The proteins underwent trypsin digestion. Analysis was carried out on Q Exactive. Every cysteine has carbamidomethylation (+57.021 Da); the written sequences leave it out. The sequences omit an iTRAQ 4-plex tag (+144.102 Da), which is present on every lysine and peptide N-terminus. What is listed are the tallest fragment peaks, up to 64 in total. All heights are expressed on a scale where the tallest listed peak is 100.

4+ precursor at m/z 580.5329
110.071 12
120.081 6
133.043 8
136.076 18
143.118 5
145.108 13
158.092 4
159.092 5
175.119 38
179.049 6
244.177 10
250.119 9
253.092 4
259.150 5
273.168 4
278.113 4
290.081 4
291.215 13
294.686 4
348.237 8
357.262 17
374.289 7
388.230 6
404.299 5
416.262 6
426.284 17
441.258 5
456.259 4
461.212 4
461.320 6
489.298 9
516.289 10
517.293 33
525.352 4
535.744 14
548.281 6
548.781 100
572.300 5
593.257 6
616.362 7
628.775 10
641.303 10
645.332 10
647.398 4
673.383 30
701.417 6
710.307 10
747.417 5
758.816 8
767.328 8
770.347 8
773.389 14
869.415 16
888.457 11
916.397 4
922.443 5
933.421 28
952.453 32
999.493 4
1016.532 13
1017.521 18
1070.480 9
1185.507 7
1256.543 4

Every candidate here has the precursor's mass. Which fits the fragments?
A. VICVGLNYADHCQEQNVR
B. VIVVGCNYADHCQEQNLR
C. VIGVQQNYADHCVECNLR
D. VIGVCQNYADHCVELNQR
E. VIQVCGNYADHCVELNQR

Best fit: A
b and y ion matches: 19 for A, 3 for B, 3 for C, 4 for D and 3 for E.

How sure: near certain, 99%
Marked peaks: imm. H (110.071), imm. C(cam) (133.043), imm. Y (136.076), whole tag (145.108), y1-17 (158.092), y1 (175.119), b1 (244.177), internal-NY-28 (250.119), internal-DH (253.092), internal-NY (278.113), b2 (357.262), y3 (388.230), a3 (489.298), y4 (516.289), b3 (517.293), y8(2+) (535.744), y9(2+) (593.257), b4 (616.362), y10(2+) (628.775), y5 (645.332), b5 (673.383), y11(2+) (710.307), y12-17(2+) (758.816), y12(2+) (767.328), y6 (773.389), y7-17 (916.397), y7 (933.421), y8 (1070.480), y9 (1185.507), y10 (1256.543)